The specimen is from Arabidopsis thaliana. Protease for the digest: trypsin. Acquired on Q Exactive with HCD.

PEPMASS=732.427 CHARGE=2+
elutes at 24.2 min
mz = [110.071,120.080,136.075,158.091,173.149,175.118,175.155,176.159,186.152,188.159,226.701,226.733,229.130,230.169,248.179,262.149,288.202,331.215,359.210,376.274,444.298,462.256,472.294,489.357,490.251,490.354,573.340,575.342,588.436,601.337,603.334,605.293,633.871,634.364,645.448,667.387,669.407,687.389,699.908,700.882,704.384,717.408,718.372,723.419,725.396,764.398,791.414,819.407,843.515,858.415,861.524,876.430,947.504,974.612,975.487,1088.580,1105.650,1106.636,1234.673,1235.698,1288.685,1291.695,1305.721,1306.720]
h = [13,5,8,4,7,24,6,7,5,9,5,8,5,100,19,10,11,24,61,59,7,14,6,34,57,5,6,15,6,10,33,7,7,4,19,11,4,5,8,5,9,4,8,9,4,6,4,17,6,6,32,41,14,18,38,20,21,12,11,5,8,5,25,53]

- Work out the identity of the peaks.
  230.169 intact tag, 359.210 b1, 376.274 y1, 490.251 b2, 876.430 b6, 975.487 b7, 489.357 y2, 603.334 b3, 861.524 y6, 331.215 a1, 1105.650 y8, 1088.580 b8, 645.448 y4, 974.612 y7, 819.407 b5, 575.342 a3, 462.256 a2, 947.504 a7, 1106.636 y8 M+1, 723.419 precursor-H2O^2, 843.515 y6-H2O, 858.415 b6-H2O, 490.354 y2 M+1, 791.414 a5

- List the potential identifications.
  [TMT6plex]-EMIESGVIK[TMT6plex]
ID confidence: 0.99

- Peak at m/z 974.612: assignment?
  m/z 974.612 is identified as y7, representing the last 7 residues (IESGVIK), charge 1+.